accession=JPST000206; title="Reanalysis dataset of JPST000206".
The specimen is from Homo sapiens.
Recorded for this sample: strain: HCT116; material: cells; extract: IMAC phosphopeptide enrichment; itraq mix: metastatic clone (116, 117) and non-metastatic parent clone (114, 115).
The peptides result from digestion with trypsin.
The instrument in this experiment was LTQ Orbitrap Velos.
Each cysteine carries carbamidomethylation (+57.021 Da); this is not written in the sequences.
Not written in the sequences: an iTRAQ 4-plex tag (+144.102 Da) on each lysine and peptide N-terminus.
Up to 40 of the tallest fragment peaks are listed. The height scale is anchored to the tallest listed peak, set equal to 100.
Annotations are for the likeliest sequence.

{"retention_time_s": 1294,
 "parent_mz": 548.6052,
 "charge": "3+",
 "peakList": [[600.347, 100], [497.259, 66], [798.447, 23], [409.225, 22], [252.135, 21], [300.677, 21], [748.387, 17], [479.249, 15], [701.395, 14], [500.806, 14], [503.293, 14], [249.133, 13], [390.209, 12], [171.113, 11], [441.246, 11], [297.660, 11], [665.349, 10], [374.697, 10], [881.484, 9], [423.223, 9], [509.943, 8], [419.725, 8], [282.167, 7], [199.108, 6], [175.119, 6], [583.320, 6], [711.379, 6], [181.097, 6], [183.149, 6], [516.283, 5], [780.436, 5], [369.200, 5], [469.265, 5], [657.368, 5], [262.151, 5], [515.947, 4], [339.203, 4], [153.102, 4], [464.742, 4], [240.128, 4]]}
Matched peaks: {"175.119": "y1", "262.151": "y2", "390.209": "y3", "503.293": "y4", "600.347": "y5", "300.677": "y5++", "701.395": "y6", "798.447": "y7", "282.167": "b1", "369.200": "b2", "497.259": "b3", "249.133": "b3++", "297.660": "b4++", "665.349": "b5", "583.320": "y5-NH3", "780.436": "y7-H2O", "881.484": "y8-H3PO4", "441.246": "y8-H3PO4++", "479.249": "b3-H2O", "240.128": "b3-H2O++", "748.387": "b6-H3PO4", "374.697": "b6-H3PO4++", "423.223": "b7-H3PO4++", "469.265": "a3", "515.947": "parent-H3PO4+++", "171.113": "int PT-CO", "181.097": "int PT-H2O", "199.108": "int PT", "339.203": "int PLQ", "516.283": "parent-H3PO4+++ 13C"}
Match: HSQPAT(+79.97)PTPLQSR, probability 0.99
Modified residues: phosphorylation on T6; Theoretical neutral mass: 1642.7950 Da; Explained intensity: 82%; Bonds covered: 12 of 12; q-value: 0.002; Measured neutral mass: 1642.794 Da; Residues whose order the peaks leave open: none